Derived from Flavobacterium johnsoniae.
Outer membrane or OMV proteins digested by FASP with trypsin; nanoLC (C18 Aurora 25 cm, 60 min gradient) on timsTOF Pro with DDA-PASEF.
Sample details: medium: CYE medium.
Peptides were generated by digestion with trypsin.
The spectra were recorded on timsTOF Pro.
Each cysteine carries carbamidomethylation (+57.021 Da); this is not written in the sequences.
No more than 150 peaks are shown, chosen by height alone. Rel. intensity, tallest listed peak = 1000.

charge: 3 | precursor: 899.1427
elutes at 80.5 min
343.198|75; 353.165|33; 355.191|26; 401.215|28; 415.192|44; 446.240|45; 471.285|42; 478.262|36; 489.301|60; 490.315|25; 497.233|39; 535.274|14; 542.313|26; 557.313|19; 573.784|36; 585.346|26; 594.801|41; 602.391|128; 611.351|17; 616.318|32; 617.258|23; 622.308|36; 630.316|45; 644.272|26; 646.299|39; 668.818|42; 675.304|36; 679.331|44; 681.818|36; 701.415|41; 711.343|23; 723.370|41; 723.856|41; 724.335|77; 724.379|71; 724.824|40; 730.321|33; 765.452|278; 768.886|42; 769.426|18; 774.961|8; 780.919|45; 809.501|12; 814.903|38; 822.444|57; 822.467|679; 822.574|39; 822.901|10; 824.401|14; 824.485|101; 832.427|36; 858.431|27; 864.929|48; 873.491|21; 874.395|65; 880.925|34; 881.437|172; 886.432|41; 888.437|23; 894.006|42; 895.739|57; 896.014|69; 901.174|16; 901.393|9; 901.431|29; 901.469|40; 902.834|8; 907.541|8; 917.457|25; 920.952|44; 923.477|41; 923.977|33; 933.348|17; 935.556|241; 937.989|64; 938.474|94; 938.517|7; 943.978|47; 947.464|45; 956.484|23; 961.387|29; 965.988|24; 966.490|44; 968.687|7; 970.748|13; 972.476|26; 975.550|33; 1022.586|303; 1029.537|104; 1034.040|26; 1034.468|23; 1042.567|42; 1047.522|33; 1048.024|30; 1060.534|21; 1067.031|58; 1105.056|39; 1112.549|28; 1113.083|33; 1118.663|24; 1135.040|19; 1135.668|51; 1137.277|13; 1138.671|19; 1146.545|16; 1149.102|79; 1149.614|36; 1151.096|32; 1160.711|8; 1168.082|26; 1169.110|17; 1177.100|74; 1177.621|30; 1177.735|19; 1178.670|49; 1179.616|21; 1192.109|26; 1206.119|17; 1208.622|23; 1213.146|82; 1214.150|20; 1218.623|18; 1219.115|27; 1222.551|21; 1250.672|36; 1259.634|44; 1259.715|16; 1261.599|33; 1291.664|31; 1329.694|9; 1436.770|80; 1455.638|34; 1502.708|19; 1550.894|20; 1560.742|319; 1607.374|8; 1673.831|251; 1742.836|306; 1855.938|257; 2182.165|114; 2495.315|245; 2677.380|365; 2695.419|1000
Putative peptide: ISAAGNTDRPYLWDLSLGYLQTLK (99%)
PTMs: none; Elemental formula: C123H191N31O37; Calculated monoisotopic mass: 2694.4017 Da; Bonds covered: 17 of 23; Precursor neutral mass: 2694.406 Da
Fragment ions:
* 2695.419 = p
* 822.467 = y7
* 1560.742 = b14
* 1742.836 = b16-H2O
* 1022.586 = y9
* 765.452 = y6
* 1855.938 = b17-H2O
* 1673.831 = b15
* 2495.315 = y22
* 935.556 = y8
* 602.391 = y5
* 2182.165 = y18
* 1436.770 = y12
* 343.198 = b4
* 1177.100 = y20 2+
* 489.301 = y4
* 1135.668 = y10
* 630.316 = b12 2+
* 1259.634 = b12
* 966.490 = b18 2+ 13C
* 471.285 = y4-H2O
* 723.370 = b13 2+
* 886.432 = b9
* 497.233 = b6-NH3
* 573.784 = b11 2+
* 880.925 = b16 2+
* 1047.522 = b19 2+
* 1291.664 = y23 2+
* 1048.024 = b19 2+ 13C
* 1219.115 = b22 2+ 13C
* 1168.082 = b21 2+
* 965.988 = b18 2+
* 1118.663 = y10-NH3
* 1218.623 = b22 2+
* 1146.545 = b11